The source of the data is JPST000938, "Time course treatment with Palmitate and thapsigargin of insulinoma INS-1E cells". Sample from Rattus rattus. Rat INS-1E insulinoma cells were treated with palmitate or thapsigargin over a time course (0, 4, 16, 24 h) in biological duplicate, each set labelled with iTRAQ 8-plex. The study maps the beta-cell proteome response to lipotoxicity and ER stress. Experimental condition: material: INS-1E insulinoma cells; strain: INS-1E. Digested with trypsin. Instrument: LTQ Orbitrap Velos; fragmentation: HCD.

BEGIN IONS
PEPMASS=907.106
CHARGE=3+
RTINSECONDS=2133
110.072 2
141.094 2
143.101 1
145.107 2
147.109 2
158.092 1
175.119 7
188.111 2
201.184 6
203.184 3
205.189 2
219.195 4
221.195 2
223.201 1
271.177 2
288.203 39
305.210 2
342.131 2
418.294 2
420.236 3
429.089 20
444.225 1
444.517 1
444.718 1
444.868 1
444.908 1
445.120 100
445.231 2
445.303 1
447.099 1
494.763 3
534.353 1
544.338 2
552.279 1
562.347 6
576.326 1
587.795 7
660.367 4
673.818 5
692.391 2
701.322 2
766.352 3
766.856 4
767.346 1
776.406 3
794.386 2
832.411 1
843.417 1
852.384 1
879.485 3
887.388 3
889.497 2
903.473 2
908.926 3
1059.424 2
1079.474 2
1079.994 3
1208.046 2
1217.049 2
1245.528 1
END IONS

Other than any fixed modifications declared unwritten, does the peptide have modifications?
Yes (acetylation on the N-terminus and an iTRAQ 8-plex tag on K2).

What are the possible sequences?
  [Acetyl]-SK[iTRAQ8plex]PEDLGDANGDADRGDLSGDLR (confidence 99%)

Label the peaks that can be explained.
175.119: y1, 288.203: y2, 660.367: y6, 832.411: y8, 494.763: y9(2+), 552.279: y10(2+), 587.795: y11(2+), 673.818: y13(2+), 766.352: y15(2+), 852.384: y17(2+), 908.926: y18(2+), 562.347: b2, 903.473: b5, 158.092: y1-NH3, 271.177: y2-NH3, 544.338: b2-H2O, 1208.046: b21-NH3(2+), 534.353: a2, 342.131: internal PED, 305.210: cleaved tag, 766.856: y15(2+) M+1, 767.346: y15(2+) M+2

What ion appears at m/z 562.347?
m/z 562.347 is due to b2, that is, the first 2 residues (SK), charge 1+.

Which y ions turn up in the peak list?
y1, y2, y6, y8, y9, y10, y11, y13, y15, y17 and y18.

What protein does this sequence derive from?
Acyl-coenzyme A thioesterase 8 (Acot8, Q8VHK0, Rattus norvegicus), residues 2 to 24.